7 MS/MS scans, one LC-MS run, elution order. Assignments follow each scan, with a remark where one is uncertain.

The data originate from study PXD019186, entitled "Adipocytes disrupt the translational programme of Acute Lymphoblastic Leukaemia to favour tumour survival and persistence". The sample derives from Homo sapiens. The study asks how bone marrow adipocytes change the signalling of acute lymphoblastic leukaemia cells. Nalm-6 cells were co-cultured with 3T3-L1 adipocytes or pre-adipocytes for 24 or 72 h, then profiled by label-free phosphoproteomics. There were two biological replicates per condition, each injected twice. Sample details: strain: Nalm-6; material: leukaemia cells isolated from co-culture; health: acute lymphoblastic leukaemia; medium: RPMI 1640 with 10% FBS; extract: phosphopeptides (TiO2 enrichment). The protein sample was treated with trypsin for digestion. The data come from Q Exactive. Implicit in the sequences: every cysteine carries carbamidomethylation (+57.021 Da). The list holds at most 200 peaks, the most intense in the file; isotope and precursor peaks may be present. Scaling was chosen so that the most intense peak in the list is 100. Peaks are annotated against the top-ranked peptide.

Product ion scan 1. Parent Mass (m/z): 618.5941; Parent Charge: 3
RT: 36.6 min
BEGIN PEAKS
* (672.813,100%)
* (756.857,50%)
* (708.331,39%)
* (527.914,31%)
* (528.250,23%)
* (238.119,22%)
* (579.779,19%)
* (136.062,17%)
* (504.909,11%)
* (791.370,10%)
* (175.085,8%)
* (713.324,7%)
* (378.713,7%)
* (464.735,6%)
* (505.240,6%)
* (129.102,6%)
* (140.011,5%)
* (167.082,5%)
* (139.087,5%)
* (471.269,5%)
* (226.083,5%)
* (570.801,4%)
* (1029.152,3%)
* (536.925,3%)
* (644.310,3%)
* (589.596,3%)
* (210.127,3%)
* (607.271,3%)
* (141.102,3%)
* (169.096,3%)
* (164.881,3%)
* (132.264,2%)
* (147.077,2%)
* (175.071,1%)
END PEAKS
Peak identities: {"141.10": "int(PA-CO)", "147.08": "a2+", "169.10": "int(PA)", "175.07": "b2+", "378.71": "y6++", "464.74": "y8++", "471.27": "y4+", "504.91": "y14+++", "505.24": "y14+++ 13C", "579.78": "y10++", "672.81": "y12++", "708.33": "y13++", "756.86": "y14++", "791.37": "y15-H3PO4++"}
Peptide: SSS(ph)PAGETEGDREPQAR, 98%
Elemental formula: C69H113N24O34P
Intensity explained: 62%
From protein: Death-inducer obliterator 1 (DIDO1, Q9BTC0)

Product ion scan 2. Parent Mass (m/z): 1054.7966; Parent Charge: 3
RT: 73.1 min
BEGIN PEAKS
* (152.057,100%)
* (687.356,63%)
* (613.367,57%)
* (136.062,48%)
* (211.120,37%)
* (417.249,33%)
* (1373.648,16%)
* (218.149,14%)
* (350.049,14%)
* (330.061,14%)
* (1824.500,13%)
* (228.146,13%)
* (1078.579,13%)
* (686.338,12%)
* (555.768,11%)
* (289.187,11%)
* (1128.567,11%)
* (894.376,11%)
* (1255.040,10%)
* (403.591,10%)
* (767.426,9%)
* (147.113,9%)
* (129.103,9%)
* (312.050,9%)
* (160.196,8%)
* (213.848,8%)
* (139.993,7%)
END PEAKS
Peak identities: {"129.10": "y1-H2O+", "147.11": "y1+", "211.12": "b2-NH3+", "218.15": "y2+", "228.15": "b2+", "289.19": "y3+", "417.25": "y4+", "555.77": "b10-H2O++", "613.37": "y6+", "687.36": "b6+", "1373.65": "b13+"}
Peptide: ARPSQFPEQSSSAQQN(deam)GS(ph)VS(ph)DISPVQAAK, 60%; alternatively ARPSQFPEQSSSAQQNGSVS(ph)DIS(ph)PVQAAK with an M+1 precursor, 10%; alternatively ARPSQFPEQSSSAQQNGS(ph)VSDIS(ph)PVQAAK with an M+1 precursor, 10%; alternatively something else, 20%

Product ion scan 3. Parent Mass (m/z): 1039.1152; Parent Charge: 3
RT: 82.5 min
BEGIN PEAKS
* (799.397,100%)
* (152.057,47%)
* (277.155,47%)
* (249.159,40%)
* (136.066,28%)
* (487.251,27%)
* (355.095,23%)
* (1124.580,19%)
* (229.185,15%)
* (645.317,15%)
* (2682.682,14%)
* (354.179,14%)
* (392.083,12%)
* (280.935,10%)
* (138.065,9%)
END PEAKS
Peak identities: no assignments
Peptide: unidentified

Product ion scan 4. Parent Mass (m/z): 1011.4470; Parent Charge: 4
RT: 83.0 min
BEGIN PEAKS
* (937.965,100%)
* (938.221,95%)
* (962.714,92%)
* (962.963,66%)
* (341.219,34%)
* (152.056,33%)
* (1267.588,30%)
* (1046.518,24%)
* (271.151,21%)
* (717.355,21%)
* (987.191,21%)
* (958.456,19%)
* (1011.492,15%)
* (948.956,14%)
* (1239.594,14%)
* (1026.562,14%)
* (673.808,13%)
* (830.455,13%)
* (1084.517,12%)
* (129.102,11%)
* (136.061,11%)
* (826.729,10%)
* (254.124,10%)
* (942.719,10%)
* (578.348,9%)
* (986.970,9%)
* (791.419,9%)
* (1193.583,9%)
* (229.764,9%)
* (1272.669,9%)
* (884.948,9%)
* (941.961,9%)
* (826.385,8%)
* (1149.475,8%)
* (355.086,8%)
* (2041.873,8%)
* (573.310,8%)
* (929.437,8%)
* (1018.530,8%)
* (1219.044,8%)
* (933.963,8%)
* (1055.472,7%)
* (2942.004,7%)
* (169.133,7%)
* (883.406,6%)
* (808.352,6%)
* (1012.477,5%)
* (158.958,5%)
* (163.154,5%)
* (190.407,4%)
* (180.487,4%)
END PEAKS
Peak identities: no assignments
Peptide: unknown

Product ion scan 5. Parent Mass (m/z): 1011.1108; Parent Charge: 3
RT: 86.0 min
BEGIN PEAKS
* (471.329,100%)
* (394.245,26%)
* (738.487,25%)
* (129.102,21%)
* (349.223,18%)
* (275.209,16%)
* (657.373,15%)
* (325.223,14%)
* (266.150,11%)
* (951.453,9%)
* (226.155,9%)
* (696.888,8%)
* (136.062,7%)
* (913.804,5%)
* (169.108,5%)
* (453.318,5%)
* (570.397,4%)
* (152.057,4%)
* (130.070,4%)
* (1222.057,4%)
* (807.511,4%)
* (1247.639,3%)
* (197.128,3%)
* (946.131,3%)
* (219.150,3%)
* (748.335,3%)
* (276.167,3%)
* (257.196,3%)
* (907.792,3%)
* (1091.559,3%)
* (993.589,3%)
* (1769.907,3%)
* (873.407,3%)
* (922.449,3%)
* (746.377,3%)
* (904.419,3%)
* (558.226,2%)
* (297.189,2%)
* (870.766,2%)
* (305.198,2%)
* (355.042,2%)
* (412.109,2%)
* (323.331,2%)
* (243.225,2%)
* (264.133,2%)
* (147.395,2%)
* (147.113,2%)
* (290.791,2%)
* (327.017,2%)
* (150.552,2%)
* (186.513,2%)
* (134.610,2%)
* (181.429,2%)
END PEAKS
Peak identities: {"129.10": "y1-H2O+", "147.11": "y1+", "197.13": "int(PV)", "226.16": "b2+", "257.20": "y2-H2O+", "266.15": "int(PPA)", "275.21": "y2+", "305.20": "b3-H2O+", "325.22": "int(PVK)", "394.25": "b4+", "453.32": "y4-H2O+", "471.33": "y4+", "570.40": "y5+", "657.37": "b7-H3PO4+", "696.89": "y13-H3PO4++", "738.49": "y7+", "807.51": "y8-H3PO4+", "993.59": "y9-H3PO4+", "1091.56": "y9+"}
Peptide: KPPAPPS(ph)PVQS(ph)QS(ph)PSTNWS(ph)PAVPVKK, 70%; alternatively KPPAPPS(ph)PVQSQS(ph)PS(ph)TNWS(ph)PAVPVKK, 5%; alternatively something else, 25%

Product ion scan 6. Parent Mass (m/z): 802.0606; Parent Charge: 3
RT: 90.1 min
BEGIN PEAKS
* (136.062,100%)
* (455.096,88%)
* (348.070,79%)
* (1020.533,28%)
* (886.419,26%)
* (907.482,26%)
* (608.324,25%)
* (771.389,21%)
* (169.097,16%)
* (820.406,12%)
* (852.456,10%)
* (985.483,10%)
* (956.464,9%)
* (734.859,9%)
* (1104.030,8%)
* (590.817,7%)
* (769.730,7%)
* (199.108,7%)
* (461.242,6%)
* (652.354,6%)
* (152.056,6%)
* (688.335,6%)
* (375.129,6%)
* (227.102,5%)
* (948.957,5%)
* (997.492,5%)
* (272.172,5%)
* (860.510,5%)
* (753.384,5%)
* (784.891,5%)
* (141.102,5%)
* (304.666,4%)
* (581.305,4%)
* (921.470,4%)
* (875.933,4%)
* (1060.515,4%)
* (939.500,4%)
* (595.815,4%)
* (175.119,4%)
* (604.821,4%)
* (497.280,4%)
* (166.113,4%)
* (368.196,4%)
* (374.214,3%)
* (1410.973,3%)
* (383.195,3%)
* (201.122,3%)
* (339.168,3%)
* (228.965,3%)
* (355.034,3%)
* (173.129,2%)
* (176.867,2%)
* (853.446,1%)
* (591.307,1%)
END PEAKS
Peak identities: {"175.12": "y1+", "304.67": "y5++", "368.20": "b7-H2O++", "374.21": "y3+", "461.24": "b9-H3PO4++", "581.31": "b5+", "591.31": "y5-NH3+", "604.82": "b12-H3PO4++", "608.32": "y5+", "753.38": "b7+", "771.39": "y6+", "852.46": "b8+", "886.42": "y7+", "921.47": "b9-H3PO4+", "985.48": "y8+"}
Peptide: PRPTEATVS(ph)LSSLVDYPHQAR, 55%; alternatively PRPTEATVSLS(ph)SLVDYPHQAR, 20%; alternatively PRPTEATVSLSS(ph)LVDYPHQAR, 20%
From protein: Rho GTPase-activating protein 45 (ARHGAP45, Q92619)

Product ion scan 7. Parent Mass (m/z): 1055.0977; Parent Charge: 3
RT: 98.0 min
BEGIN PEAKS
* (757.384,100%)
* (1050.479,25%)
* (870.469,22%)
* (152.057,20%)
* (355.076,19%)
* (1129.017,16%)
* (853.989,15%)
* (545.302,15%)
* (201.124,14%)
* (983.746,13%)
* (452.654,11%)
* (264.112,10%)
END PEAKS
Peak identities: no assignments
Peptide: not identified